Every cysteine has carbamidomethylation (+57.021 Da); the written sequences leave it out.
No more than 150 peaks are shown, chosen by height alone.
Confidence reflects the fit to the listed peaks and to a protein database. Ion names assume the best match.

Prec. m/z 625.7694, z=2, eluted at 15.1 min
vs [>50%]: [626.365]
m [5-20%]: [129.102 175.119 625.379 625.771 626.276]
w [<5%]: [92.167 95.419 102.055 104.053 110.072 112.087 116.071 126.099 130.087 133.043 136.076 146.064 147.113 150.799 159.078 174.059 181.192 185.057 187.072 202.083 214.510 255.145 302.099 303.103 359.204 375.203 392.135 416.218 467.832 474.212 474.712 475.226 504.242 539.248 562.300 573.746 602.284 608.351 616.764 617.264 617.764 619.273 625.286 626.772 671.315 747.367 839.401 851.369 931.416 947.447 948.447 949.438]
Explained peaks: 175.119 (y1+), 375.203 (y3+), 504.242 (y4+), 619.273 (y5+), 747.367 (y6+), 948.447 (y8+), 539.248 (y9++), 174.059 (b1+), 303.103 (b2+), 931.416 (y8-NH3+), 146.064 (a1+), 616.764 (parent-H2O++), 625.771 (parent++), 102.055 (Imm-E), 104.053 (Imm-M), 112.087 (Imm-R-NH3), 617.264 (parent-H2O++ iso1), 617.764 (parent-H2O++ iso2), 626.276 (parent++ iso1), 626.772 (parent++ iso2)
Plausible peptides: {"[Acetyl]-MESNKDEAER": "99%"}
Mass error: -0.2 ppm | Explained intensity: 29% | Source protein: DnaJ homolog subfamily B member 12 (Dnajb12, Q9QYI4) | Protein positions: 1-10 | Order taken from the database: S3-N4, A8-E9

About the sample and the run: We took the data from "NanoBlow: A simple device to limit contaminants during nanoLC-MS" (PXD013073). The sample material stems from Mus musculus. Experimental condition: material: brain tryptic digest; dose: 100 ng peptide injected. The peptides come from proteins digested with trypsin. Acquired on Q Exactive with HCD.